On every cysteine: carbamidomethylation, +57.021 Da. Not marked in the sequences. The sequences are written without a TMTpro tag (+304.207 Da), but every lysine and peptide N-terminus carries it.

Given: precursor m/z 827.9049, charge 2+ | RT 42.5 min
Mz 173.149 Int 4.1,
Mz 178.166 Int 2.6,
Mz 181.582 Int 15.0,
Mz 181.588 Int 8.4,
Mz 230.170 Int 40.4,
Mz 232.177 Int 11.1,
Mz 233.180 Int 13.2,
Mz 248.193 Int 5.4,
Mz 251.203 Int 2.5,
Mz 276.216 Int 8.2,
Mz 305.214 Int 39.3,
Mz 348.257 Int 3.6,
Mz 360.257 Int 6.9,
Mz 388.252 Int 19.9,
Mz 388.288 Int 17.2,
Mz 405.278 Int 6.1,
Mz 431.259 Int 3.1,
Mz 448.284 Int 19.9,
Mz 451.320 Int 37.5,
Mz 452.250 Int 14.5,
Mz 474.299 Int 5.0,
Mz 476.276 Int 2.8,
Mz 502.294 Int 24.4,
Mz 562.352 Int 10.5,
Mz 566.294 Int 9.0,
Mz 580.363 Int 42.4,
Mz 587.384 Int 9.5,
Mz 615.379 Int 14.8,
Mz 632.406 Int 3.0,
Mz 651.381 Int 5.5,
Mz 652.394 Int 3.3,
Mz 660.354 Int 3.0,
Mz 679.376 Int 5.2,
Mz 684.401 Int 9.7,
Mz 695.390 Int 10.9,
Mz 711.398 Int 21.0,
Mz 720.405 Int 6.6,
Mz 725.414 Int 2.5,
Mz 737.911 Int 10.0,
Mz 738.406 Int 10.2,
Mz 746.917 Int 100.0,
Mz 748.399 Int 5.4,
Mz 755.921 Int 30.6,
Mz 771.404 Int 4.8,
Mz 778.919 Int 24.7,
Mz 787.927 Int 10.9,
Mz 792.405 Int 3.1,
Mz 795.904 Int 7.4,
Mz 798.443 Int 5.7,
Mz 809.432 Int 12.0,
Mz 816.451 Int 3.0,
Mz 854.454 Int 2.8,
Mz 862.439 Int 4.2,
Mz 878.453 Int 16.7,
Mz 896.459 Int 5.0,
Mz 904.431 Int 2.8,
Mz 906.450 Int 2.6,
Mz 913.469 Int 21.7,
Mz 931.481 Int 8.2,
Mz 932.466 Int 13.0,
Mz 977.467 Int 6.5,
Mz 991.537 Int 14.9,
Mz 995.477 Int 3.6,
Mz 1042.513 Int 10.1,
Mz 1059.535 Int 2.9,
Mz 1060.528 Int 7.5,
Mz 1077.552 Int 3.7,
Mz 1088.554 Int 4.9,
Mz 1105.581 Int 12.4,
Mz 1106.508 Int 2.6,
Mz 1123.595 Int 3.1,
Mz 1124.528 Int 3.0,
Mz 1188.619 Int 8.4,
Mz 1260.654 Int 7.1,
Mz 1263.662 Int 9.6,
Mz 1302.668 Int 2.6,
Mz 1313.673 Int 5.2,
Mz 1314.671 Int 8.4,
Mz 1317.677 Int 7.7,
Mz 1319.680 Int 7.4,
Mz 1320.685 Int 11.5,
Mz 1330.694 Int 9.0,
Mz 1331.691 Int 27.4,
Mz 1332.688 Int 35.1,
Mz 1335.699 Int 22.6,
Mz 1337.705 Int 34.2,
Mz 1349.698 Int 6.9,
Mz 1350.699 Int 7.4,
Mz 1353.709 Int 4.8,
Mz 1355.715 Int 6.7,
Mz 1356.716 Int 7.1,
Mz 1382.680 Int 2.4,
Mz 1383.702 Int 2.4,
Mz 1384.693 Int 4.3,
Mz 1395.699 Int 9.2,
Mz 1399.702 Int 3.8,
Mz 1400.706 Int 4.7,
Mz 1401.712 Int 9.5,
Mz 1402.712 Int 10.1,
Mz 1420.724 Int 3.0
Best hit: M(ox)NLS(ph)NDEK - confident, 99%
Elemental formula: C53[13C]14H114N13[15N]4O26PS
Cleavages seen: 7 of 7
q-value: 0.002
Organism: Plasmodium falciparum
Observed mass: 1653.795 Da
Order taken from the database: none
Ion assignments: tag ion at 305.214, y(1) at 451.320, b(1) at 452.250, b(2)-CH4SO at 502.294, y(2)-H2O at 562.352, b(2) at 566.294, y(2) at 580.363, b(3)-CH4SO at 615.379, a(3) at 651.381, b(3) at 679.376, y(3) at 695.390, b(4)-H3PO4 at 748.399, precursor-H3PO4++ at 778.919, y(4)-NH3 at 792.405, precursor-CH4SO++ at 795.904, y(4) at 809.432, b(5)-H3PO4 at 862.439, y(5)-H3PO4 at 878.453, b(6)-H3PO4 at 977.467, y(6)-H3PO4 at 991.537, y(7)-H3PO4 at 1105.581, b(7)-H3PO4 at 1106.508

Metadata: This sample is of Plasmodium falciparum 3D7 origin. Sample conditions: strain: 3D7; material: schizonts; treatment: compound 2 for 2 h then washout for 15 min; extract: phosphopeptides (SMOAC TiO2 and Fe-NTA), high pH reversed-phase fraction; tmt mix: PKG-GFP control, pkg T695A and pkg T695E lines (rapamycin treated), 3 biological x 2 technical replicates; fraction: 4. For digestion, trypsin was used. Recorded with HCD fragmentation (instrument: Orbitrap Eclipse).